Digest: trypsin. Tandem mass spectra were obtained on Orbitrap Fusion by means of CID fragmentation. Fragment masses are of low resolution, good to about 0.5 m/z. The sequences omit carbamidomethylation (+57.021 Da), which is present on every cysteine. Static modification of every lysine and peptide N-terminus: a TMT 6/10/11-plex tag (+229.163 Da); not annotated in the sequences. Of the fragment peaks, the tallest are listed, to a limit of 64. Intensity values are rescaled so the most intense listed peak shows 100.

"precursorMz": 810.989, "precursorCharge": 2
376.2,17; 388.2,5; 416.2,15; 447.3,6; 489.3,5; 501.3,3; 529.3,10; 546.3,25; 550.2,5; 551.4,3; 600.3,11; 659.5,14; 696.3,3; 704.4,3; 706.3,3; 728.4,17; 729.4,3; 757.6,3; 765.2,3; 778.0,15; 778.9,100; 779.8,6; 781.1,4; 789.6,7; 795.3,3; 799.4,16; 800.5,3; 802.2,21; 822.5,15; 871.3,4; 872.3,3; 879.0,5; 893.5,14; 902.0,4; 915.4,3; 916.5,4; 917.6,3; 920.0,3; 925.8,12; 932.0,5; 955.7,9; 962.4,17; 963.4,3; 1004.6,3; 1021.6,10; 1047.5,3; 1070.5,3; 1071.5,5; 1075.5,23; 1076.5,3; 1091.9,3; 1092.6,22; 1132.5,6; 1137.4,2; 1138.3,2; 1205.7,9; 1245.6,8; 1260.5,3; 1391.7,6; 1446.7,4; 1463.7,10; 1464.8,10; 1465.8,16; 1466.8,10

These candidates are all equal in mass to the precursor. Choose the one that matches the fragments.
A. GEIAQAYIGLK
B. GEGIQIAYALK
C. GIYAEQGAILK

A
Compare the matched b and y ions: 19 for A, 6 for B and 5 for C.

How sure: almost certain, 99%
Peak assignments: 376.2: y1; 388.2: a2; 416.2: b2; 447.3: y6++; 489.3: y2; 501.3: a3; 529.3: b3 or y3-NH3; 546.3: y3; 600.3: b4; 659.5: y4; 728.4: b5; 729.4: b5 M+1; 799.4: b6; 800.5: b6 M+1; 802.2: prec-H2O++; 822.5: y5; 893.5: y6; 962.4: b7; 963.4: b7 M+1; 1004.6: y7-NH3; 1021.6: y7; 1047.5: a8; 1075.5: b8; 1076.5: b8 M+1; 1092.6: y8; 1132.5: b9; 1205.7: y9; 1245.6: b10